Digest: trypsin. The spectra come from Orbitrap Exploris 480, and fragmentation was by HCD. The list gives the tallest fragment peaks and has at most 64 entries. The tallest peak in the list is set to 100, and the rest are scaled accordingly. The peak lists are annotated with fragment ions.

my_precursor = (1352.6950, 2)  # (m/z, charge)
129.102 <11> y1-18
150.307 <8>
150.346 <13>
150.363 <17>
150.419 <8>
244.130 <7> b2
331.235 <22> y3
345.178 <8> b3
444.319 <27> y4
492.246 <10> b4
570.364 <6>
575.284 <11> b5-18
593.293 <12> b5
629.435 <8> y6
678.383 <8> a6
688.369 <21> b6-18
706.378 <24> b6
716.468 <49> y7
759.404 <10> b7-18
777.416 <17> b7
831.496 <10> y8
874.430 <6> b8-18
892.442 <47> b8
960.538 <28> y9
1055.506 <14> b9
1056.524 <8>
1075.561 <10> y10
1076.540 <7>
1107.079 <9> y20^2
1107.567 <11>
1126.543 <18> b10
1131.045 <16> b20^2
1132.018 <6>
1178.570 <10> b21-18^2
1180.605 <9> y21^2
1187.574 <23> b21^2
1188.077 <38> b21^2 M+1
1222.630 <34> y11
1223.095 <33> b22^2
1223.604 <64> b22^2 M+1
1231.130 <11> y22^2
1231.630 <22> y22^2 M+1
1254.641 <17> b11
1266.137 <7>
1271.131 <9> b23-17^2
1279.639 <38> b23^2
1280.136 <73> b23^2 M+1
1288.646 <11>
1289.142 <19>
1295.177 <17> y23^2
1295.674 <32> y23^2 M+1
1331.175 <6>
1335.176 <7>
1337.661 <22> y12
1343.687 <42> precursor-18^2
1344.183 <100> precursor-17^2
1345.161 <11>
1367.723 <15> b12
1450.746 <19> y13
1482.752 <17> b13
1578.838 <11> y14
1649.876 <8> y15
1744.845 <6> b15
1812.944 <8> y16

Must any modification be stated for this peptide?
No, nothing to report.

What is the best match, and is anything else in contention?
DKTFTIADYAKLDFDEDSGKIALK
Certainty: 99%

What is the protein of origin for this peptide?
S-layer protein (slp, Q6M088, Methanococcus maripaludis), residues 428 to 451.